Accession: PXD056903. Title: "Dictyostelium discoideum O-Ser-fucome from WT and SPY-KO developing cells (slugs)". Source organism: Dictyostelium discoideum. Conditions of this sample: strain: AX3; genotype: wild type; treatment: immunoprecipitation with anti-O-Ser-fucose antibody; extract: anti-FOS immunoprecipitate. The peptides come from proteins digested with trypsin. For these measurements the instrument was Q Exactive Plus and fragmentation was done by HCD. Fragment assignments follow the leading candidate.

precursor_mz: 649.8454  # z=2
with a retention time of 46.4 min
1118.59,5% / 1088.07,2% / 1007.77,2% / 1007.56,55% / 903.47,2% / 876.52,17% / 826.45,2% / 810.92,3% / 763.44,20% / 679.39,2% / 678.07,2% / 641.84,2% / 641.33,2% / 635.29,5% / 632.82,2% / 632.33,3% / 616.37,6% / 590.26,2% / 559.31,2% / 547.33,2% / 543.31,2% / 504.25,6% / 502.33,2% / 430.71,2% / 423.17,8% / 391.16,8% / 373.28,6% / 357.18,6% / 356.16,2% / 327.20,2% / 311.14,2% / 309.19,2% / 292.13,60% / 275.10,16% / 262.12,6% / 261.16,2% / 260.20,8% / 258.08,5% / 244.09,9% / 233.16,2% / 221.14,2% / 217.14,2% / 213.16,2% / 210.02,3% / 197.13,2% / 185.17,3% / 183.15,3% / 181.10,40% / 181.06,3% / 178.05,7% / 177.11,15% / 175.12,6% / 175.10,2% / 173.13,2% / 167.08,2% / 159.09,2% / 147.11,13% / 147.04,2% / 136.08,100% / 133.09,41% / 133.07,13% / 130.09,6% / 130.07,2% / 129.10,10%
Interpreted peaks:
- 147.11: y1 +K
- 260.20: y2 +L
- 373.28: y3 +I
- 502.33: y4 +E
- 616.37: y5 +N
- 763.44: y6 +F
- 876.52: y7 +L
- 1007.56: y8 +M
- 292.13: b2 +YQ
- 423.17: b3 +M
- 129.10: y1-H2O
- 130.09: y1-NH3
- 1118.59: y9-NH3
- 559.31: y9-H2O^2+
- 275.10: b2-NH3
- 641.33: precursor-NH3^2+
- 233.16: internal LF-CO
- 244.09: internal NE
- 261.16: internal LF
- 262.12: internal FN
- 357.18: internal NEI
- 391.16: internal FNE
- 504.25: internal LFNE
- 136.08: imm(Y)
- 641.84: precursor-NH3^2+ M+1
Top candidate: YQMLFNEILK
Match probability: 0.99
Elemental formula: C61H95N13O16S
Monoisotopic mass: 1297.6740 Da
Cleavages seen: 8 of 9
Protein's organism: Dictyostelium discoideum
Order taken from the database: Y1-Q2